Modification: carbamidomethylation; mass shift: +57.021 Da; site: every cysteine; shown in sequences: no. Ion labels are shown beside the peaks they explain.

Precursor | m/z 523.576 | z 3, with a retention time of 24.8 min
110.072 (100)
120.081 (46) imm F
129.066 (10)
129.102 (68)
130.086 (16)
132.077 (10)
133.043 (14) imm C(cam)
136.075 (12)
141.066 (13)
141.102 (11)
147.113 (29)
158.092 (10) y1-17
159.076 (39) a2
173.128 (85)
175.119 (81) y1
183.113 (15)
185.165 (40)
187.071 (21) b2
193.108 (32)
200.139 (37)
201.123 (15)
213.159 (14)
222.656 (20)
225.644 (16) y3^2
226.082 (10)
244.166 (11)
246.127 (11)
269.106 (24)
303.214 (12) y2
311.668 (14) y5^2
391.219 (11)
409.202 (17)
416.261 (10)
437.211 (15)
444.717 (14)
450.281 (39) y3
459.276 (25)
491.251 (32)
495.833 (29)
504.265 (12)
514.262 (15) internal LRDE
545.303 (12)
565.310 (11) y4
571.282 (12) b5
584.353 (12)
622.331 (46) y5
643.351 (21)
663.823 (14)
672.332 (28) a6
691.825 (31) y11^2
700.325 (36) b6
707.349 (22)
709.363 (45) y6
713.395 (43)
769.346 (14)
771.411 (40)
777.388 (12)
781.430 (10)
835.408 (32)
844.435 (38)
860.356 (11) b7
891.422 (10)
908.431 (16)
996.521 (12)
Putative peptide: DALRDECSGDFKR
Confidence in the match: 0.99
PTMs: only the fixed ones
Elemental formula: C63H101N21O24S
Share of listed intensity explained: 33%
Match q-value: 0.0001
Source protein: Annexin (anxa13, A0A671X5Q3)
Location: 325-337
Species: Sparus aurata
Measured neutral mass: 1567.706 Da
Order not shown by the fragments: D1-A2, L3-D5
Likely co-fragmented peptide: SINQQSGAHVELQR/3 at m/z 522.94, with b2 201.123, y3 416.261, y4 545.303, y6 781.430, y9 996.521

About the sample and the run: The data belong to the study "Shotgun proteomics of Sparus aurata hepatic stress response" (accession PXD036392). Taxon: Sparus aurata. enzyme=trypsin. Spectrometer: Q Exactive.